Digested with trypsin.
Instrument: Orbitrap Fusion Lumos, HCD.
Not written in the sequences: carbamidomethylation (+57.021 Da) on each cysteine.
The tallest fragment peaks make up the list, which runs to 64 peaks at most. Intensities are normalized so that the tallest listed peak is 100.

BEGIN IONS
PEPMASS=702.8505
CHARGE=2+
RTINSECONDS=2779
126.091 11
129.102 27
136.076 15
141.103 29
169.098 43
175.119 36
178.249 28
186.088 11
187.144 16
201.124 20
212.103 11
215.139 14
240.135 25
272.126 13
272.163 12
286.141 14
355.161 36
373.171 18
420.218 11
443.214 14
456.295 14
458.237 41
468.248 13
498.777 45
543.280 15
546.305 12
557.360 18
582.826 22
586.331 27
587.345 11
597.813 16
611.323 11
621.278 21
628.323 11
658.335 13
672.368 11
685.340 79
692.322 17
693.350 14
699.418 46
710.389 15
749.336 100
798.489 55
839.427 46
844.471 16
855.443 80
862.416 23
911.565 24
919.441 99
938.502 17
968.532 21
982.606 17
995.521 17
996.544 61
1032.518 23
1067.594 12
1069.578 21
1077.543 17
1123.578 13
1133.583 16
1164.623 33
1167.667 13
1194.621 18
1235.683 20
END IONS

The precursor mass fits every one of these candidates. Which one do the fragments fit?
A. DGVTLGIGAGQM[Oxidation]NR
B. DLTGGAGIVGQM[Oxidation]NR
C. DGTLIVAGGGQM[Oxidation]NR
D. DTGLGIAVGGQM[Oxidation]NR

Best fit: A
For the b and y ions, the match counts are 11 for A, 3 for B, 2 for C and 3 for D.

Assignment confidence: firm, 99%
Peak identities:
mz,ion
175.12,y1
186.09,int(GAG)
272.13,b3
355.16,b4-H2O
373.17,b4
468.25,b5-H2O
543.28,b6
621.28,y5
685.34,y7-CH4SO
692.32,y6
749.34,y7
855.44,y9-CH4SO
862.42,y8
919.44,y9
968.53,y10-CH4SO
1032.52,y10
1069.58,y11-CH4SO
1133.58,y11